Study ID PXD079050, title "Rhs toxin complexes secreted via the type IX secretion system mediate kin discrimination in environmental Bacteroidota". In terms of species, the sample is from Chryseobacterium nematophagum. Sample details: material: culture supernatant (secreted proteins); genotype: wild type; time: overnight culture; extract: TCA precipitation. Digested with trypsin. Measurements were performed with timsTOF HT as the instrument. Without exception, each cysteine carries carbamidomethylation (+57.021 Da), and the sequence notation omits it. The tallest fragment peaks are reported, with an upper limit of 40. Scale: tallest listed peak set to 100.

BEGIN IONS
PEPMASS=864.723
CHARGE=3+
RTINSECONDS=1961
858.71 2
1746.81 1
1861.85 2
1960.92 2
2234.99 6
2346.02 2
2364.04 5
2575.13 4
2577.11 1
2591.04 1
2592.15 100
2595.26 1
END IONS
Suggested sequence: DLENCVDVSEHQEKTFDHFSR
Chance of being right: 90%
Next best: none in contention
Modifications: only the fixed ones | Formula: C109H162N32O40S | Bond coverage: 5 of 20 | Organism: Chryseobacterium nematophagum | Observed mass: 2591.147 Da
Fragment annotation: precursor-H2O+++ = 858.71, y14 = 1746.81, y15 = 1861.85, y16 = 1960.92, y18 = 2234.99, y19-H2O = 2346.02, y19 = 2364.04, precursor = 2592.15